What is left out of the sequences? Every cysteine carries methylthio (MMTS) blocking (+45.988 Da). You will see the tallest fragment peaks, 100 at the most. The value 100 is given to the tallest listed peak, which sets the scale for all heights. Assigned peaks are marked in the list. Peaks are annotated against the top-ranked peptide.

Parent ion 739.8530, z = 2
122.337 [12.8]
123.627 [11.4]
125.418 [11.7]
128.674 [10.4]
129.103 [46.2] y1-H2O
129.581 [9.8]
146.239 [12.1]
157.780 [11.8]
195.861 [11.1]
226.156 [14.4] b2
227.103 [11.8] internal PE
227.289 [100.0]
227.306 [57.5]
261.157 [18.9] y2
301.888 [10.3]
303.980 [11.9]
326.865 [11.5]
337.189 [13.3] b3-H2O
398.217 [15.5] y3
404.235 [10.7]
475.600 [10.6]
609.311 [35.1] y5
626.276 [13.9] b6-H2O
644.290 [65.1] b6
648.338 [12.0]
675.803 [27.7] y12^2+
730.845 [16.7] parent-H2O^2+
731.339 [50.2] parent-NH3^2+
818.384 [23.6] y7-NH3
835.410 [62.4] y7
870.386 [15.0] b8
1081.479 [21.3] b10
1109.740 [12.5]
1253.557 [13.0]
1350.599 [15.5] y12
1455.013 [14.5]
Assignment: KPESSDPEPNHNK - 90%
Modified residues: none; Theoretical neutral mass: 1477.6797 Da; Matched intensity: 57%; Neutral mass: 1477.691 Da; Residues whose order the peaks leave open: E3-D6, P7-E8, P9-N10, N12-K13

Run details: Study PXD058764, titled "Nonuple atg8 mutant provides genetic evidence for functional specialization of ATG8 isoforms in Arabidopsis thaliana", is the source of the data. organism=Arabidopsis thaliana. Recorded for this sample: strain: Col-0; material: seedlings, 7-day-old; extract: streptavidin pull-down of biotinylated proteins, on-bead trypsin digest. The protease here was trypsin. Fragmentation: HCD; instrument: Orbitrap Exploris 480.